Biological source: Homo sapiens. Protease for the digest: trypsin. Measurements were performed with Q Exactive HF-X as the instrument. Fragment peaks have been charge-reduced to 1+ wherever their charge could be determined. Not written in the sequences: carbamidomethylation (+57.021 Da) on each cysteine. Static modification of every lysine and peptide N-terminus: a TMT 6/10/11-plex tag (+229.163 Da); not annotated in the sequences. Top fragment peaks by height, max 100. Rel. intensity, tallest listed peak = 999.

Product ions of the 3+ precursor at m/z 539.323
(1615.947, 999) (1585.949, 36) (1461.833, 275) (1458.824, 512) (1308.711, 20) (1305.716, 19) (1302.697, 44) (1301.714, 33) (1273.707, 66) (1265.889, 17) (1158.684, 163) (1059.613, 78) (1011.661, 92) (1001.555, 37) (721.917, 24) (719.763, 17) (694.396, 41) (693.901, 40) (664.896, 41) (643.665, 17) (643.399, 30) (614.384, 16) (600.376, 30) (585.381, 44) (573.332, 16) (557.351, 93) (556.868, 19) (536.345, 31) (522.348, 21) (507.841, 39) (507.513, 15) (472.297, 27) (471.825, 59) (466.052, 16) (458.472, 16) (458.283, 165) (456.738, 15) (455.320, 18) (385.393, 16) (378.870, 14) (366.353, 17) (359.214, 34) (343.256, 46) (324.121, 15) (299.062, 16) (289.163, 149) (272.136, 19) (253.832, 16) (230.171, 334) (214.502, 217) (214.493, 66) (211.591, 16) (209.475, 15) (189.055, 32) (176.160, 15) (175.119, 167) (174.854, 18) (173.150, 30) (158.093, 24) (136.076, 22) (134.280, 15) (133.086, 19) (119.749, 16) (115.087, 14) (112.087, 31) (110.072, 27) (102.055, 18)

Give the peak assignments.
| m/z | ion |
|---|---|
| 175.119 | y1 |
| 1059.613 | y7 |
| 1158.684 | y8 |
| 1273.707 | y9 |
| 343.256 | b1 |
| 458.283 | b2 |
| 557.351 | b3 |
| 1011.661 | b5 |
| 158.093 | y1-NH3 |
| 112.087 | R-NH3 immonium |
| 230.171 | intact tag |

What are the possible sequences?
1. LDVPKQSSQR [0.99]

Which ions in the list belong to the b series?
b1, b2, b3 and b5.

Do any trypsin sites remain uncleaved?
After K5; 1 in total.

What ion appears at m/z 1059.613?
The peak at m/z 1059.613 is the ion y7, which here means the last 7 residues (PKQSSQR), charge 1+.